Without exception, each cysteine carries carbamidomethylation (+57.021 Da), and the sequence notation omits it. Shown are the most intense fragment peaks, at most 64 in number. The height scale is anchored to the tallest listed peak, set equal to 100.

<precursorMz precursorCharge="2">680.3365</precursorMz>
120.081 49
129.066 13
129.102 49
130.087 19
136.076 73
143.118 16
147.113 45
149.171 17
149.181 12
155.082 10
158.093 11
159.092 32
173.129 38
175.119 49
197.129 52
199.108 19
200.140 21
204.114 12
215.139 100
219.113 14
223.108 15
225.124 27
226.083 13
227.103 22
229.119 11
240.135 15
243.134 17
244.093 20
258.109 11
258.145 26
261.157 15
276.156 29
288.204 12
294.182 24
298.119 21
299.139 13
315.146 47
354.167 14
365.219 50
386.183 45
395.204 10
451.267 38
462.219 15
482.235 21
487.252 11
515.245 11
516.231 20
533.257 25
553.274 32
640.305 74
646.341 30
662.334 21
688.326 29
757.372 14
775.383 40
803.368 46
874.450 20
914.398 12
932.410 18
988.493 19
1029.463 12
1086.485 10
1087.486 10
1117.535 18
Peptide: EIENVELQEEK (near certain)
Modifications: none
Formula: C57H94N14O24
Theoretical neutral mass: 1358.6565 Da
Share of listed intensity explained: 31%
Protein: Chromosome partition protein Smc (smc, Q8REH4)
Taxon: Fusobacterium nucleatum
Neutral mass: 1358.658 Da
Stretches of unproven order: E1-I2, Q8-E9
Fragment annotation: 129.10 [y(1)-H2O] | 130.09 [y(1)-NH3] | 147.11 [y(1)] | 215.14 [a(2)] | 225.12 [b(2)-H2O] | 243.13 [b(2)] | 258.15 [y(2)-H2O] | 276.16 [y(2)] | 354.17 [b(3)-H2O] | 515.25 [y(4)-H2O] | 516.23 [y(4)-NH3] | 533.26 [y(4)] | 646.34 [y(5)] | 757.37 [y(6)-H2O] | 775.38 [y(6)] | 874.45 [y(7)] | 988.49 [y(8)] | 1117.54 [y(9)]

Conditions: The sample was prepared from Fusobacterium nucleatum subsp. nucleatum ATCC 23726. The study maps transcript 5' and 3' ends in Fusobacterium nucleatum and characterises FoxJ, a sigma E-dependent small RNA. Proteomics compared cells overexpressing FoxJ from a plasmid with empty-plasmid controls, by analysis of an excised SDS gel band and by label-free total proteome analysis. Recorded for this sample: strain: ATCC 23726; material: cells; genome: NZ_CP028109.1. Proteolytic enzyme: trypsin. Run on Orbitrap Fusion, fragmented with HCD.